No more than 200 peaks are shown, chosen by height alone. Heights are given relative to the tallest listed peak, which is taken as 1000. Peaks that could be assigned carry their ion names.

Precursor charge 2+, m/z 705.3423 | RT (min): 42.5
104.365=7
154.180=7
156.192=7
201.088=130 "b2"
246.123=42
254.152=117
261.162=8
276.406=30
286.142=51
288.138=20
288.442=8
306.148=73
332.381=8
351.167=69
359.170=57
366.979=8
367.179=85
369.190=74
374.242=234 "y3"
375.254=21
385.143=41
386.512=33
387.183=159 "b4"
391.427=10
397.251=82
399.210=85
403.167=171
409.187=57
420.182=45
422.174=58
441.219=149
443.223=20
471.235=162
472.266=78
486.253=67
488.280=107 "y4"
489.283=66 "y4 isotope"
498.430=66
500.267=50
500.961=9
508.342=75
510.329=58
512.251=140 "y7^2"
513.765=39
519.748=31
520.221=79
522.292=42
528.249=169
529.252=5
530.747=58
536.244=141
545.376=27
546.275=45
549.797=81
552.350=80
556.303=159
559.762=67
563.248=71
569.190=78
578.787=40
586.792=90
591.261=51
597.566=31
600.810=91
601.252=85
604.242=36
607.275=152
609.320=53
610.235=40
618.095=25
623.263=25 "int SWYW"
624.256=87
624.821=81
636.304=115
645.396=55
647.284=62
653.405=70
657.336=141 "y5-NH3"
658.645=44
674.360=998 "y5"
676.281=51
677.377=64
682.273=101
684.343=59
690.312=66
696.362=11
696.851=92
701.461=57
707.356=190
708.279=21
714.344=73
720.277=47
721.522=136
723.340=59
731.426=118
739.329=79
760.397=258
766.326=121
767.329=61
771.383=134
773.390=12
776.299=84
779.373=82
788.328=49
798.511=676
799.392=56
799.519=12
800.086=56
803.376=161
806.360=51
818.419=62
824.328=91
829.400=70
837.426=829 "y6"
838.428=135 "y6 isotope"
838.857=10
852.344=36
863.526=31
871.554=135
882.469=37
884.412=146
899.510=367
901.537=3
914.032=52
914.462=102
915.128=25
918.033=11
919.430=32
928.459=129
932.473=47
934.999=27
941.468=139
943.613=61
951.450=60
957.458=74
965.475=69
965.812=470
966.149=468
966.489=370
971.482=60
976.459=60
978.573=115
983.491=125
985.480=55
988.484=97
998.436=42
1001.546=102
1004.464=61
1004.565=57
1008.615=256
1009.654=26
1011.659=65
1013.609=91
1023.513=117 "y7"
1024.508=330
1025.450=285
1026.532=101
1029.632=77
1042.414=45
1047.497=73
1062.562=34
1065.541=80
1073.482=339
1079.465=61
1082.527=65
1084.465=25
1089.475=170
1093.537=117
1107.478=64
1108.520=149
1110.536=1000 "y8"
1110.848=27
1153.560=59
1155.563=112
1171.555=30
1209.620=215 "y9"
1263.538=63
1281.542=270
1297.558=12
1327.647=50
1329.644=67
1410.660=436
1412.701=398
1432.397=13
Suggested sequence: EAVSWYWNNLK (99%)
Modifications: none; Error: -5.3 ppm; Backbone bonds with an ion: 7 of 10; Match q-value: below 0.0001; Neutral mass: 1408.670 Da

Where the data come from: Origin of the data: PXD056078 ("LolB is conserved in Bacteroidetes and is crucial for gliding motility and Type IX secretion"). Sample origin: Flavobacterium johnsoniae. Protease used: trypsin. The measurements were made on timsTOF Pro.